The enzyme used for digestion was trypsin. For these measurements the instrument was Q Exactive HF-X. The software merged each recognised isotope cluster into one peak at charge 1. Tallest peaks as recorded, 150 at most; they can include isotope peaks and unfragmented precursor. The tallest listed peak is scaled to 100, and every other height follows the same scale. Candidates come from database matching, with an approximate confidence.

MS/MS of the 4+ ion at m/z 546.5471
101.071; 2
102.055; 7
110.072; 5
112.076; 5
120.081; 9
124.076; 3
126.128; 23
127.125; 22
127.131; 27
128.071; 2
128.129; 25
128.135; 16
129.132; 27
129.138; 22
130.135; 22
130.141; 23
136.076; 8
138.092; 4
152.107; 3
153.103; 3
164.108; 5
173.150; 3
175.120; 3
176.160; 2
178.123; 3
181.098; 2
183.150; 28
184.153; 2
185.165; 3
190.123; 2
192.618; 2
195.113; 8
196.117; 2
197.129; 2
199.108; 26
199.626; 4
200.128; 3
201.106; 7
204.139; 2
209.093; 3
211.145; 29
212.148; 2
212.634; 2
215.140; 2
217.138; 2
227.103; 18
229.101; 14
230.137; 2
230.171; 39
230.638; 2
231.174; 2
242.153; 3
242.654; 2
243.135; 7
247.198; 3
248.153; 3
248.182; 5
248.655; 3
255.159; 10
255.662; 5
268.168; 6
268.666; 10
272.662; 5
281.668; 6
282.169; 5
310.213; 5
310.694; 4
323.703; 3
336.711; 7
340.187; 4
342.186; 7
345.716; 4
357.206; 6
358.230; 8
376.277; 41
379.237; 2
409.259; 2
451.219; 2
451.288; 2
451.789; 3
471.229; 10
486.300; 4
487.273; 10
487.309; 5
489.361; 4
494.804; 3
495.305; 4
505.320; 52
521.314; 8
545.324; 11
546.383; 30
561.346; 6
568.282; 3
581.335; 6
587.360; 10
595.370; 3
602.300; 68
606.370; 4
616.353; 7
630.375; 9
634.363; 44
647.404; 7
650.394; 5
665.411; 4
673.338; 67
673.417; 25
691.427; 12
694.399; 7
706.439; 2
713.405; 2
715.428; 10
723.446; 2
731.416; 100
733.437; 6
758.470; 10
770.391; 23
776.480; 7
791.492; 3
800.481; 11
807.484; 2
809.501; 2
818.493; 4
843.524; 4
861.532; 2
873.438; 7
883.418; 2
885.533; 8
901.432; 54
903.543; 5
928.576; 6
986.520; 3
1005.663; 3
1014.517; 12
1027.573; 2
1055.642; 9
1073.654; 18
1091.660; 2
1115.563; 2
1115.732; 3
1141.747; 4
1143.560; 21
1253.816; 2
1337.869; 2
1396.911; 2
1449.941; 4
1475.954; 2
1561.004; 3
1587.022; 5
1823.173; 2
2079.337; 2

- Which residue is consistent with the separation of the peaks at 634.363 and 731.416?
  Observed difference: 97.053. Matching residue: proline (P). Residue mass: 97.053.

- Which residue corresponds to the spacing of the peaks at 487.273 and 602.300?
  Delta = 115.027; match: aspartate (D) (residue mass 115.027).

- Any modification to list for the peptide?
  Yes, list a TMT 6/10/11-plex tag on the N-terminus and a TMT 6/10/11-plex tag on K15.

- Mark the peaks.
  101.071 imm. Q, 102.055 imm. E, 126.128 tag reporter, 127.125 tag reporter, 127.131 tag reporter, 128.129 tag reporter, 128.135 tag reporter, 129.132 tag reporter, 129.138 tag reporter, 130.135 tag reporter, 130.141 tag reporter, 183.150 int. PL-CO, 184.153 int. PL-CO M+1, 197.129 int. VP, 199.108 int. EP-CO, 201.106 int. PM-CO, 209.093 int. EP-H2O, 211.145 int. PL, 212.148 int. PL M+1, 215.140 int. IE-CO, 227.103 int. EP, 229.101 int. PM, 230.171 cleaved tag, 231.174 cleaved tag M+1, 243.135 int. IE, 310.213 int. PLV, 340.187 int. IEP, 342.186 int. PMI, 357.206 y(4)-H2O++, 358.230 b(1), 376.277 y(1), 471.229 int. PMIE, 487.273 b(2), 487.309 y(2)-H2O, 505.320 y(2), 568.282 int. PMIEP, 602.300 b(3), 616.353 y(3)-H2O, 634.363 y(3), 673.338 b(4), 713.405 y(4)-H2O, 731.416 y(4), 770.391 b(5), 873.438 a(6), 883.418 b(6)-H2O, 901.432 b(6), 986.520 a(7), 1014.517 b(7), 1115.563 a(8), 1143.560 b(8)

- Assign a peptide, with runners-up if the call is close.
  [TMT6plex]-QEDAPMIEPLVPEEK[TMT6plex] - 99%

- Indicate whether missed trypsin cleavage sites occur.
  None were missed.

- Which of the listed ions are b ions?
  b1, b2, b3, b4, b5, b6, b7 and b8.

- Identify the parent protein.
  Isoform 2 of Band 4.1-like protein 3 (EPB41L3, Q9Y2J2-2), residues 589 to 603.